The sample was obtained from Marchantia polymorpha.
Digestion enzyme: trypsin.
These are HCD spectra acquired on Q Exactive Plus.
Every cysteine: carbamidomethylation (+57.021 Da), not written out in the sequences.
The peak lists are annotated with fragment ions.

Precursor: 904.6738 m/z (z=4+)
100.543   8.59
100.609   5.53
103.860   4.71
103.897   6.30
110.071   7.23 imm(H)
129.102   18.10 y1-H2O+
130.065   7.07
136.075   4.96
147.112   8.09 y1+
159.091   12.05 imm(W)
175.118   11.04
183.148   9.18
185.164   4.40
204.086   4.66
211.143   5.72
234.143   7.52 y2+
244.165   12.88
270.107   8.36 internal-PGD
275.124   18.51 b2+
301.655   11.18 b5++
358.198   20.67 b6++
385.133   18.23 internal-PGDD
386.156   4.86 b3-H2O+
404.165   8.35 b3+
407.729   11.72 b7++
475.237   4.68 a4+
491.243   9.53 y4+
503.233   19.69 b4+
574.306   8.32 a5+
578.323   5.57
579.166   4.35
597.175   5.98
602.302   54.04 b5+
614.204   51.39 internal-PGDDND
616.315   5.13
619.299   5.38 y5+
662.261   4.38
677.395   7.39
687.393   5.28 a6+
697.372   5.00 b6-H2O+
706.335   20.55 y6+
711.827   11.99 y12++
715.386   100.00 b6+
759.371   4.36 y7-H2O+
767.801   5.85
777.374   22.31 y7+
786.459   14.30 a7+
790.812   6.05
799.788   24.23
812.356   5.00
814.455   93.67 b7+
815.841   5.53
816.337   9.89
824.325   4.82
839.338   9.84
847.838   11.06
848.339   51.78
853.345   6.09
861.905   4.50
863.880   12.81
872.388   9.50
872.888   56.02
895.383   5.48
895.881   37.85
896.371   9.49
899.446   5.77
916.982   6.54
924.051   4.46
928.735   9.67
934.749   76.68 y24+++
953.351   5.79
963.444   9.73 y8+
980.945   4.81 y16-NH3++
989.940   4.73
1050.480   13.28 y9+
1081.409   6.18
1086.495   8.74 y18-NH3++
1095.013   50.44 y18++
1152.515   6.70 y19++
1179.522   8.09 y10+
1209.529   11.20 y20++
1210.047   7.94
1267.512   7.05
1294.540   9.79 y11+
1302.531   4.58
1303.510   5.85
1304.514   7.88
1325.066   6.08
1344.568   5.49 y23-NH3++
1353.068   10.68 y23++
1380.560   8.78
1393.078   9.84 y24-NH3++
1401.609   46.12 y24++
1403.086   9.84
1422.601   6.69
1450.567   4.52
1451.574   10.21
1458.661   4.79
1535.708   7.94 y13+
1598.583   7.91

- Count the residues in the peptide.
  31 residues.

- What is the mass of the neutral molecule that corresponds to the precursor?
  M = (m/z − 1.00728) × 4 = 3614.666 Da.

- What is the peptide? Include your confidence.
  HHEVVLVPGDDNDPNQQWIKDESWASQEQSK
Estimated probability: 0.99

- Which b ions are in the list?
  b2, b3, b4, b5, b6 and b7.

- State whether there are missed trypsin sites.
  After K20; 1 in total.